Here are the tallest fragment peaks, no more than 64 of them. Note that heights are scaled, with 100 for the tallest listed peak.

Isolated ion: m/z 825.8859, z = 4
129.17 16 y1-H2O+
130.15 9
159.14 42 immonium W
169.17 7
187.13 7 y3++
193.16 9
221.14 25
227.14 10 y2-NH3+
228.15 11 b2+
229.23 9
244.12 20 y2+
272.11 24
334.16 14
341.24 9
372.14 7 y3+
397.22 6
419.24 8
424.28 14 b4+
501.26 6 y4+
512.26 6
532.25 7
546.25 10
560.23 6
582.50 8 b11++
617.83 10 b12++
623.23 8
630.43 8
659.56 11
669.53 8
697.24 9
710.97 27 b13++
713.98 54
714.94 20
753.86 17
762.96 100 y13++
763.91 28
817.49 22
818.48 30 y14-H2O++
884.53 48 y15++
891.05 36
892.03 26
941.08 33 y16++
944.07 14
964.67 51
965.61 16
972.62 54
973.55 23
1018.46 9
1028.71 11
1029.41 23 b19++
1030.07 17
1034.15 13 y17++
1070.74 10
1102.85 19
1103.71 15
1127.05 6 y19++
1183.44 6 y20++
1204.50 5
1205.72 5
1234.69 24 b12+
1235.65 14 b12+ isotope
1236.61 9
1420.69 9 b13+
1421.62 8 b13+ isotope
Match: KVPVPEGLDLDAWINEPPSDSES[+79.9663]EDEKPK
Probability: 45%
Also possible: KVPVPEGLDLDAWINEPPSDS[+79.9663]ESEDEKPK, probability 35%; KVPVPEGLDLDAWINEPPS[+79.9663]DSESEDEKPK, probability 10%
Too few site-determining ions to place the modification firmly.
From protein: AP-3 complex subunit delta-1 (Ap3d1, O54774)

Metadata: The sample was prepared from Mus musculus. Recorded for this sample: strain: Swiss; material: brain synaptic membrane fraction; time: postnatal day 15; extract: immunoprecipitation, on-bead tryptic digest. Proteolysis was carried out with trypsin. Precursors were fragmented using HCD; instrument: Orbitrap Fusion Lumos. Fragment tolerance: 0.5 m/z.